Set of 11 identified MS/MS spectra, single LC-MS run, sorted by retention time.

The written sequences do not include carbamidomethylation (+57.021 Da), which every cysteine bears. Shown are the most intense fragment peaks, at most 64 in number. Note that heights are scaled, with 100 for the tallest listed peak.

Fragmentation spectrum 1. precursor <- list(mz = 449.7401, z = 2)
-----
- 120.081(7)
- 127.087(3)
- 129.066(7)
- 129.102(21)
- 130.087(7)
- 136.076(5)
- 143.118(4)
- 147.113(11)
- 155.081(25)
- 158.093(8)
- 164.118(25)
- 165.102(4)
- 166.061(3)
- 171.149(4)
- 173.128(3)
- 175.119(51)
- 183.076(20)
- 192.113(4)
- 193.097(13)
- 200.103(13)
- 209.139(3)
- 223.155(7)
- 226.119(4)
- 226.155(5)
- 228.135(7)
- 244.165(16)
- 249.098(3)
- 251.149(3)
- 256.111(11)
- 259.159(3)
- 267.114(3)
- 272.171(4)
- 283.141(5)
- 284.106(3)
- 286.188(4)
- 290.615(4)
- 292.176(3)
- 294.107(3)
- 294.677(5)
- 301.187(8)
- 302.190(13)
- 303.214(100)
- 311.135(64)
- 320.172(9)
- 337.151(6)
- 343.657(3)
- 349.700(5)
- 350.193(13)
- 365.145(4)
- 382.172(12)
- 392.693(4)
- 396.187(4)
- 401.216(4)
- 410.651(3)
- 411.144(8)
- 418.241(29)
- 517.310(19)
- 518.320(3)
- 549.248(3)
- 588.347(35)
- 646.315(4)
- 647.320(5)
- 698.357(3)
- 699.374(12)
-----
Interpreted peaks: 303.214 -> y2, 311.135 -> b3, 175.119 -> y1, 588.347 -> y5, 418.241 -> y3, 155.081 -> a2, 183.076 -> b2, 517.310 -> y4, 350.193 -> y6-NH3(2+), 200.103 -> int. AQ, 699.374 -> y6-NH3, 382.172 -> b4, 158.093 -> y1-NH3, 349.700 -> y6-H2O(2+), 294.677 -> y5(2+), 283.141 -> a3, 286.188 -> y2-NH3, 365.145 -> b4-NH3, 401.216 -> y3-NH3, 259.159 -> y4(2+), 294.107 -> b3-NH3
Plausible peptides:
1. (pyro)-QAQAVDKR | very strong, 99%
Bonds covered: 6 of 7

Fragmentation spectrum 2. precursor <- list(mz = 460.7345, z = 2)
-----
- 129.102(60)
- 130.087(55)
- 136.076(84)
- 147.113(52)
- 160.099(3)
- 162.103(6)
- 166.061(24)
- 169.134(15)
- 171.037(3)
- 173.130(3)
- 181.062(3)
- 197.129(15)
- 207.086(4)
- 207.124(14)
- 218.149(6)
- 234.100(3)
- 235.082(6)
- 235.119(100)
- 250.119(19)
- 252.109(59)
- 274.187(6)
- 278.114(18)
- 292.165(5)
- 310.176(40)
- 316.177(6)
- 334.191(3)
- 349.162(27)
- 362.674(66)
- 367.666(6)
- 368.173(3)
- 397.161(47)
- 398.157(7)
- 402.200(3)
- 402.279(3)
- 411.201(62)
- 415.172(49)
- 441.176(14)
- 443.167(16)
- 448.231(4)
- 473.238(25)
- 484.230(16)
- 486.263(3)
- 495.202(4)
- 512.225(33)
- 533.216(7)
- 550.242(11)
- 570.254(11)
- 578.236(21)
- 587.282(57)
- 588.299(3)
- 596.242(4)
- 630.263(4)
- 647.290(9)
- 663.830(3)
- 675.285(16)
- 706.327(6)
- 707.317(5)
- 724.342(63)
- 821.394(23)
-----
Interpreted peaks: 235.119 -> int. PH, 136.076 -> imm Y, 362.674 -> y5(2+), 724.342 -> y5, 411.201 -> y6(2+), 129.102 -> y1-H2O, 252.109 -> int. HN, 587.282 -> y4, 130.087 -> y1-NH3, 147.113 -> y1, 415.172 -> int. HNY, 310.176 -> y2, 512.225 -> int. PHNY, 349.162 -> int. PHN, 473.238 -> y3, 821.394 -> y6, 578.236 -> int. HNYY, 250.119 -> int. NY-CO, 278.114 -> int. NY, 675.285 -> int. PHNYY, 169.134 -> a2, 197.129 -> b2, 207.124 -> int. PH-CO, 441.176 -> int. NYY, 570.254 -> y4-NH3, 316.177 -> b3-H2O, 292.165 -> y2-H2O, 707.317 -> y5-NH3, 448.231 -> b4, 334.191 -> b3
Plausible peptides:
1. VPHNYYK | very strong, 99%
Bonds covered: 6 of 6

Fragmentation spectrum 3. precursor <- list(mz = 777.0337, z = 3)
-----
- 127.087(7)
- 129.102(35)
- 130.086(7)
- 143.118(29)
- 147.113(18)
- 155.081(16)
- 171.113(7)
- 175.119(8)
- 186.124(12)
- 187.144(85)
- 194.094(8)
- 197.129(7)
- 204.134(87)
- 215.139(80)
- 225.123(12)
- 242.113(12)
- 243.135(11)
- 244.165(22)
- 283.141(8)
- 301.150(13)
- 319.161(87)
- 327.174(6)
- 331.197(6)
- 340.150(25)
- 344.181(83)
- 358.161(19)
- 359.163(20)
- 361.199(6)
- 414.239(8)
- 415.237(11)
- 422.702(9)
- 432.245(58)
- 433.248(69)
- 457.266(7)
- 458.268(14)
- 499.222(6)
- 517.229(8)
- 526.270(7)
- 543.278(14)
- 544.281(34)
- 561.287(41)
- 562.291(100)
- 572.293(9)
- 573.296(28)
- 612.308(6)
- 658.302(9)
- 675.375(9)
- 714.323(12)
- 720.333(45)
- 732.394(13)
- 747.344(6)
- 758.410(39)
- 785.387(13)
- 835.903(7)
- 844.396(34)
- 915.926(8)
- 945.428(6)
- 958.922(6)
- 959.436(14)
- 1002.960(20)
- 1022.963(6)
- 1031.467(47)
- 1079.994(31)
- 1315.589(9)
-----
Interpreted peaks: 1031.467 -> y19(2+), 720.333 -> y20(3+), 129.102 -> y1-H2O, 844.396 -> y8, 1079.994 -> y20(2+), 143.118 -> a2, 244.165 -> y2, 1002.960 -> y18(2+), 147.113 -> y1, 959.436 -> y17(2+), 785.387 -> y14(2+), 422.702 -> y8(2+), 915.926 -> y16(2+), 171.113 -> b2, 835.903 -> y15(2+), 130.086 -> y1-NH3, 331.197 -> y3, 1022.963 -> y19-NH3(2+), 747.344 -> y7
Plausible peptides:
1. AVPGSSCTPRPSCKPGQACSPK | very strong, 99%
Bonds covered: 12 of 21

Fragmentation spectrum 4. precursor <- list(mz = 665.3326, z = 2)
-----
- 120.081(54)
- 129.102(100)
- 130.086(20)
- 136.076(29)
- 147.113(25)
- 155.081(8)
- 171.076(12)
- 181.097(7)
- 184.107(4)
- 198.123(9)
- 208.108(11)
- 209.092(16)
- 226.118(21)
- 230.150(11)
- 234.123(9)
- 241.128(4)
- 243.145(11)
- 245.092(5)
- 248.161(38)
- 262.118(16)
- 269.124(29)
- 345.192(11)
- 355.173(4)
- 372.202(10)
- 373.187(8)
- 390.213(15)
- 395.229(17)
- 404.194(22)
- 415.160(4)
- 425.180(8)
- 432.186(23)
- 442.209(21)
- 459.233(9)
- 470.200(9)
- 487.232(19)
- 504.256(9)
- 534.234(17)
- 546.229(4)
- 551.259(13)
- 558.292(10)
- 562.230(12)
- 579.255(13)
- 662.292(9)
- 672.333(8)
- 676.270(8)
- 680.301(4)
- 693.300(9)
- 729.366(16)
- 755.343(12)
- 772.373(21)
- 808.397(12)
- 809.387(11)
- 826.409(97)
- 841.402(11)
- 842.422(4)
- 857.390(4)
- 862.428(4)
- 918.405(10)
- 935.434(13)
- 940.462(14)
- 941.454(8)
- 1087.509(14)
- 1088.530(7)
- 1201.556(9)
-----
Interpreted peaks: 129.102 -> y1-H2O, 826.409 -> y7, 120.081 -> imm F, 248.161 -> y2, 269.124 -> int. NPG, 136.076 -> imm Y, 147.113 -> y1, 432.186 -> int. PGNY, 772.373 -> b7, 226.118 -> b2-NH3, 130.086 -> y1-NH3, 487.232 -> b4-NH3, 395.229 -> y3, 262.118 -> int. NF, 390.213 -> b3, 940.462 -> y8, 1087.509 -> y9, 579.255 -> int. PGNYF, 935.434 -> b8, 755.343 -> b7-NH3, 808.397 -> y7-H2O, 243.145 -> b2, 230.150 -> y2-H2O, 809.387 -> y7-NH3, 558.292 -> y4, 372.202 -> b3-H2O, 918.405 -> b8-NH3, 1201.556 -> y10, 234.123 -> int. NF-CO, 504.256 -> b4, 672.333 -> y5, 425.180 -> int. NYF, 155.081 -> int. PG, 373.187 -> b3-NH3, 680.301 -> int. PGNYFT
Plausible peptides:
1. KNFNPGNYFTK | very strong, 99%
Bonds covered: 9 of 10

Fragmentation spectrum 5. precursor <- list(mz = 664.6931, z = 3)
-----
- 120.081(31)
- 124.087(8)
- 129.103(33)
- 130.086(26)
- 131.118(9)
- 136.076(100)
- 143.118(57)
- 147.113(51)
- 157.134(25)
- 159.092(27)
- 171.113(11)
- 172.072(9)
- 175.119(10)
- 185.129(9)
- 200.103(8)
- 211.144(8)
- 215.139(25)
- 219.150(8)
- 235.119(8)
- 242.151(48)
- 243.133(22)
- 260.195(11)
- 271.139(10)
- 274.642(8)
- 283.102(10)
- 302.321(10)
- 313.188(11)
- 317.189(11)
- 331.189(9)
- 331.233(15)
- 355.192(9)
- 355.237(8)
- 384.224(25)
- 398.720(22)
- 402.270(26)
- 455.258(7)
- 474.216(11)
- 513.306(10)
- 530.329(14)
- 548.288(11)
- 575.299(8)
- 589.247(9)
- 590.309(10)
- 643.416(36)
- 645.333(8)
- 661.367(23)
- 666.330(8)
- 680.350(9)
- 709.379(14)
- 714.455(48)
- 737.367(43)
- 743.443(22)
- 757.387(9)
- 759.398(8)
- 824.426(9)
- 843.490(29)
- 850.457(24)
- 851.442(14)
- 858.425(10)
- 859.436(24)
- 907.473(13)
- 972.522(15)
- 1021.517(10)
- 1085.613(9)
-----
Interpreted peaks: 143.118 -> a2, 147.113 -> y1, 242.151 -> int. IQ, 714.455 -> y7, 737.367 -> b7, 643.416 -> y6, 129.103 -> y1-H2O, 120.081 -> imm F, 843.490 -> y8, 130.086 -> y1-NH3, 402.270 -> y4, 384.224 -> int. AIQA, 157.134 -> int. AI-CO, 850.457 -> b8, 331.233 -> y3, 530.329 -> y5, 709.379 -> a7, 907.473 -> b9, 171.113 -> b2, 313.188 -> int. AIQ, 260.195 -> y2, 1021.517 -> b10, 513.306 -> y5-NH3, 271.139 -> int. QAA, 858.425 -> b17-NH3(2+), 590.309 -> b6, 172.072 -> int. GN, 185.129 -> int. AI, 1085.613 -> y10, 680.350 -> int. PHQFLG, 575.299 -> b11(2+), 200.103 -> int. QA, 235.119 -> int. PH, 666.330 -> b13-H2O(2+)
Plausible peptides:
1. AVGPHQFLGNQEAIQAAIK | very strong, 99%
Bonds covered: 14 of 18

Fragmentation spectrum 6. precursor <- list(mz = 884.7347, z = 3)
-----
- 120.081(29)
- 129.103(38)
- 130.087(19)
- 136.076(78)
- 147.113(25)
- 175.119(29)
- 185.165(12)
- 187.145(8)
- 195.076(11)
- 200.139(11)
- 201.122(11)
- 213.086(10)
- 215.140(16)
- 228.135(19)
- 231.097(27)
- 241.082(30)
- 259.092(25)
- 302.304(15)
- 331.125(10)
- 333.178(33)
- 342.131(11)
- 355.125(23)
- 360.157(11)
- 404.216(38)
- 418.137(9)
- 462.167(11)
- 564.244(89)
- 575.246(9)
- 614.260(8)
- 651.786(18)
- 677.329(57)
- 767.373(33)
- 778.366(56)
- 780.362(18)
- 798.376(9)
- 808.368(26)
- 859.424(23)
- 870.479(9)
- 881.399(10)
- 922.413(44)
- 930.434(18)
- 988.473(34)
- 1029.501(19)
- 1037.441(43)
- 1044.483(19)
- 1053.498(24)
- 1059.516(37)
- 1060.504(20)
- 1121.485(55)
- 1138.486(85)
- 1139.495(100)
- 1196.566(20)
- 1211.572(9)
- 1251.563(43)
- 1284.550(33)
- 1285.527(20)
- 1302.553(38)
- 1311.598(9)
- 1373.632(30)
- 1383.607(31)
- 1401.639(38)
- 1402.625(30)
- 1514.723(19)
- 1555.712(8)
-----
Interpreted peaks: 1139.495 -> b10, 564.244 -> y5, 1138.486 -> y10, 136.076 -> imm Y, 677.329 -> y6, 1121.485 -> b10-H2O, 922.413 -> y8, 1037.441 -> y9, 1251.563 -> y11, 404.216 -> y4, 1302.553 -> b11, 1401.639 -> b12, 129.103 -> y1-H2O, 333.178 -> y3, 1284.550 -> b11-H2O, 1383.607 -> b12-H2O, 241.082 -> b2-H2O, 1373.632 -> a12, 231.097 -> a2, 808.368 -> y7, 259.092 -> b2, 147.113 -> y1, 355.125 -> b3-H2O, 1285.527 -> b11-NH3, 130.087 -> y1-NH3, 1514.723 -> b13, 780.362 -> b7-H2O, 651.786 -> b11(2+), 215.140 -> int. IT, 462.167 -> int. TDNM, 342.131 -> int. PED, 331.125 -> int. TDN, 418.137 -> int. CAGE, 798.376 -> b7, 187.145 -> int. IT-CO
Plausible peptides:
1. EENPTARPEDYVITDNMICAGEK | very strong, 99%
Bonds covered: 14 of 22

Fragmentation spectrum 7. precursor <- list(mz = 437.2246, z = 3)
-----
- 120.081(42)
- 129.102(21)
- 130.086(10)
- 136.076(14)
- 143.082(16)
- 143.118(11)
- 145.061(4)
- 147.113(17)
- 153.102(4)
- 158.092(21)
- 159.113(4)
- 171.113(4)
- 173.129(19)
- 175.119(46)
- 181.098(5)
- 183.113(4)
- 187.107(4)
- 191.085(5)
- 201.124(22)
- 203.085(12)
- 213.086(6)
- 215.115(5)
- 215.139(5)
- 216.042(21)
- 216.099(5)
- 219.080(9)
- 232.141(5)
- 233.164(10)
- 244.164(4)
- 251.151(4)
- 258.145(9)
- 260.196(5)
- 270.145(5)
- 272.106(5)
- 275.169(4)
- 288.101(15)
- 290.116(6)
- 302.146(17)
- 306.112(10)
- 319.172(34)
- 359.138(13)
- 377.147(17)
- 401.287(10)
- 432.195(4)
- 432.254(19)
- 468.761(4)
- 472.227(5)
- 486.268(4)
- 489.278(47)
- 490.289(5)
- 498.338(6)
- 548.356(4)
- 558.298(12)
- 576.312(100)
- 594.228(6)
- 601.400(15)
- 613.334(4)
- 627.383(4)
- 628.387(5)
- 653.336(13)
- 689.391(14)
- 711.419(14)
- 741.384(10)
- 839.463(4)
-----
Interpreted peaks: 576.312 -> y6, 489.278 -> y5, 175.119 -> y1, 319.172 -> y3, 201.124 -> b2, 158.092 -> y1-NH3, 432.254 -> y4, 173.129 -> a2, 302.146 -> y3-NH3, 377.147 -> int. SSMA, 288.101 -> int. SSM-H2O, 689.391 -> y7, 558.298 -> y6-H2O, 203.085 -> int. MA, 143.118 -> int. GL-CO, 306.112 -> int. SSM, 258.145 -> int. ISG, 219.080 -> int. SM, 290.116 -> int. SMA, 232.141 -> y2, 215.115 -> y2-NH3, 191.085 -> int. SM-CO, 472.227 -> b5-H2O, 270.145 -> b3-H2O, 272.106 -> int. SMA-H2O, 171.113 -> int. GL, 145.061 -> int. SG, 183.113 -> b2-H2O
Plausible peptides:
1. LSSMAMISGLSGR | very strong, 99%
Bonds covered: 8 of 12

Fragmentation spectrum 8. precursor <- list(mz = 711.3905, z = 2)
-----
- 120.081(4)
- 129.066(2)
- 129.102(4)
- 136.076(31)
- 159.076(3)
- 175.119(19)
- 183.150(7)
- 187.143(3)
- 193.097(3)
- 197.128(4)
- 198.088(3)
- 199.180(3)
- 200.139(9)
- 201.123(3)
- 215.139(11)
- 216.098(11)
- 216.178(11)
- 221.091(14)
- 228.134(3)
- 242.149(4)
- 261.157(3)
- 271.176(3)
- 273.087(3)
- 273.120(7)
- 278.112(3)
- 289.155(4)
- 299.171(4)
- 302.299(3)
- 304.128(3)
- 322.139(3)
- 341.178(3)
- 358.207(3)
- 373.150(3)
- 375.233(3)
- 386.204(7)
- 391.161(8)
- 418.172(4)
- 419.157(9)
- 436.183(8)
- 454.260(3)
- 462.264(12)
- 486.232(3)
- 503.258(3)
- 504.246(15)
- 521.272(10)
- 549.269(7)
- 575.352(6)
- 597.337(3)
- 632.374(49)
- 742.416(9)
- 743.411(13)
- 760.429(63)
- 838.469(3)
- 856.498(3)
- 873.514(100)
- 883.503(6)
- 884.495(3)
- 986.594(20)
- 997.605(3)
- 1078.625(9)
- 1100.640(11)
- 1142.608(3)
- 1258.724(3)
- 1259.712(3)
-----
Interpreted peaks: 873.514 -> y8, 760.429 -> y7, 632.374 -> y6, 136.076 -> imm Y, 986.594 -> y9, 175.119 -> y1, 221.091 -> b2, 743.411 -> y7-NH3, 462.264 -> y4, 216.098 -> int. TN, 1100.640 -> y10, 521.272 -> a5, 419.157 -> b4-NH3, 200.139 -> int. NI-CO, 742.416 -> y7-H2O, 436.183 -> b4, 273.120 -> int. GTN, 386.204 -> int. GTNI, 549.269 -> b5, 575.352 -> y5, 299.171 -> int. IQG, 418.172 -> b4-H2O, 242.149 -> int. IQ, 271.176 -> y2-NH3, 304.128 -> b3-H2O, 198.088 -> int. TN-H2O, 358.207 -> y3-NH3, 1258.724 -> y12, 856.498 -> y8-NH3, 322.139 -> b3, 159.076 -> int. GT, 228.134 -> int. NI, 375.233 -> y3, 193.097 -> a2, 201.123 -> int. LS
Plausible peptides:
1. YGTNIIQGLSSIR | very strong, 99%
Bonds covered: 11 of 12

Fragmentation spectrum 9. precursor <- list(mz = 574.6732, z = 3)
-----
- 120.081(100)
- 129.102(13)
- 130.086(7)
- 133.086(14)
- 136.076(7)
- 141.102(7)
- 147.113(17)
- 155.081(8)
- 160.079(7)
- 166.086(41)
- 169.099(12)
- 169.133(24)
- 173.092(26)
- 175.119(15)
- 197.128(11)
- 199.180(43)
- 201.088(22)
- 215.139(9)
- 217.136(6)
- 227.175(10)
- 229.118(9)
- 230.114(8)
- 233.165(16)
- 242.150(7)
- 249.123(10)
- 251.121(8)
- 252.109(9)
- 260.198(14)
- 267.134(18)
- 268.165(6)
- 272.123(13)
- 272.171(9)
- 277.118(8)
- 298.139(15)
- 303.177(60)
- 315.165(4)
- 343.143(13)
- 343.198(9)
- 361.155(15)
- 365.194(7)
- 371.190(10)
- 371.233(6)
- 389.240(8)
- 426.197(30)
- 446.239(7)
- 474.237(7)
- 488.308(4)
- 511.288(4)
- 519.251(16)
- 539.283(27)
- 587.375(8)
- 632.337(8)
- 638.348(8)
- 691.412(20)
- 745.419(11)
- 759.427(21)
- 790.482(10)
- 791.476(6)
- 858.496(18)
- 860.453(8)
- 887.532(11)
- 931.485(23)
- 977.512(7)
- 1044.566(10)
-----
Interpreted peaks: 199.180 -> a2, 759.427 -> y7, 858.496 -> y8, 147.113 -> y1, 260.198 -> y2, 129.102 -> y1-H2O, 227.175 -> b2, 343.198 -> y6-NH3(2+), 389.240 -> y3, 587.375 -> y5, 130.086 -> y1-NH3, 371.233 -> y3-H2O, 488.308 -> y4
Plausible peptides:
1. IIPAEQLVVGDVVEIK | very strong, 99%
Bonds covered: 8 of 15
Looks chimeric with: AEIINHLADLLTDQR [z=3] - 175.119 -> y1, 201.088 -> b2, 303.177 -> y2, 519.251 -> y4, 632.337 -> y5, 745.419 -> y6, 860.453 -> y7, 931.485 -> y8, 977.512 -> b9, 1044.566 -> y9

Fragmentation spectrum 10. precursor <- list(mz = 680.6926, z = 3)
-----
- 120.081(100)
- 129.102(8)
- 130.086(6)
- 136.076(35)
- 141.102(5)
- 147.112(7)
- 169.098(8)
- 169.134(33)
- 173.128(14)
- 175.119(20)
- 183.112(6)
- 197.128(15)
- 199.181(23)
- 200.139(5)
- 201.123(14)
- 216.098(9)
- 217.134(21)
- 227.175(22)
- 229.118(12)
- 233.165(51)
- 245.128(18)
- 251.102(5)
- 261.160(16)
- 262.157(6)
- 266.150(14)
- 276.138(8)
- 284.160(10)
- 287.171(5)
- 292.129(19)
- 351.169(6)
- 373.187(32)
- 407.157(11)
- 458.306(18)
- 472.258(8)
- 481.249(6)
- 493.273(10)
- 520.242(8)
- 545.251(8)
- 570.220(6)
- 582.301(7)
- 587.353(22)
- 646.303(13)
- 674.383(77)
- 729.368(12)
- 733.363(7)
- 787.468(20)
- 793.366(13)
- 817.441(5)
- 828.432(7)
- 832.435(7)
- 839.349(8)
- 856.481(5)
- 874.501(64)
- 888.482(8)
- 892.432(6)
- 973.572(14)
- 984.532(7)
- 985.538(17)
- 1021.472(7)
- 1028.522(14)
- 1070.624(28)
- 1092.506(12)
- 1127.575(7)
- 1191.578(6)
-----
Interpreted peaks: 674.383 -> y6, 874.501 -> y8, 136.076 -> imm Y, 1070.624 -> y10, 587.353 -> y5, 175.119 -> y1, 787.468 -> y7, 458.306 -> y4, 973.572 -> y9, 266.150 -> int. PVS-H2O, 201.123 -> a2, 229.118 -> b2, 407.157 -> int. DYQ, 284.160 -> int. PVS, 520.242 -> b4, 570.220 -> int. DYQY, 856.481 -> y8-H2O
Plausible peptides:
1. IDYQYSSLPVSLSEGLLR | very strong, 99%
Bonds covered: 10 of 17

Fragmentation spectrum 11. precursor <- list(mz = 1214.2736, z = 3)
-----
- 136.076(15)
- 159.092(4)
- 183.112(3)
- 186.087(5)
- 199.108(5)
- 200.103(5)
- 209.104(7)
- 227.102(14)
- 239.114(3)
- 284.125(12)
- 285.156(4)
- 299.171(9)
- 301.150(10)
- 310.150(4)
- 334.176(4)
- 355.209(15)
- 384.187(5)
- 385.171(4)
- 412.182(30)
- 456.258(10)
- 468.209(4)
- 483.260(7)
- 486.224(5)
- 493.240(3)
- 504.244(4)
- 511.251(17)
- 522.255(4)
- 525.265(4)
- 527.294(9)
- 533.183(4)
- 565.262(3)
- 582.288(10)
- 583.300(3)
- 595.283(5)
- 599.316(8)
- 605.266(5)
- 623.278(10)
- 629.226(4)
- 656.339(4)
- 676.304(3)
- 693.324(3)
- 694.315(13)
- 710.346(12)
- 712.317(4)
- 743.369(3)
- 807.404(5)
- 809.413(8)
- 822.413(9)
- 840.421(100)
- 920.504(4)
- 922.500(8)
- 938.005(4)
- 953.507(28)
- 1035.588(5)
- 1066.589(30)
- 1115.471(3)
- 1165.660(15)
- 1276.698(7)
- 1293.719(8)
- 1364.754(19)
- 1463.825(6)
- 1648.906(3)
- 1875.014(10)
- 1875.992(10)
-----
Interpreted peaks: 840.421 -> y8, 1066.589 -> y10, 412.182 -> int. PEGQ, 953.507 -> y9, 1364.754 -> y13, 511.251 -> int. PEGQV, 355.209 -> y3, 136.076 -> imm Y, 1165.660 -> y11, 227.102 -> int. PE, 284.125 -> int. PEG, 456.258 -> y4, 582.288 -> int. PEGQVA, 1875.014 -> y18, 623.278 -> int. PSEATH, 527.294 -> y5, 822.413 -> y8-H2O, 299.171 -> int. QVA, 1293.719 -> y12, 209.104 -> int. HA, 1276.698 -> y12-NH3, 1463.825 -> y14, 200.103 -> int. AQ, 199.108 -> int. PE-CO, 186.087 -> int. GQ, 334.176 -> int. GLY, 285.156 -> int. GQV, 385.171 -> int. PSEA, 938.005 -> y18(2+), 310.150 -> int. ATH, 656.339 -> y6, 159.092 -> imm W, 239.114 -> int. TH, 1648.906 -> y16, 743.369 -> y7, 183.112 -> b2-H2O, 1115.471 -> b10-NH3
Plausible peptides:
1. ISTDNDNSWVSTGLYLPEGQVAQVLLPSEATHAK | strong, 90%
Bonds covered: 14 of 33

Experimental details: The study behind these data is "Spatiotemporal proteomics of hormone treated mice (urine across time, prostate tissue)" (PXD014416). This sample is of Mus musculus origin. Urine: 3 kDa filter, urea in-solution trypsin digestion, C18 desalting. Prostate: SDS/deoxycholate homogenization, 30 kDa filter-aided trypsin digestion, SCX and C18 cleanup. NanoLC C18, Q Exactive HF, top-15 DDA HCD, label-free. Cleaved with trypsin. Fragmentation | HCD.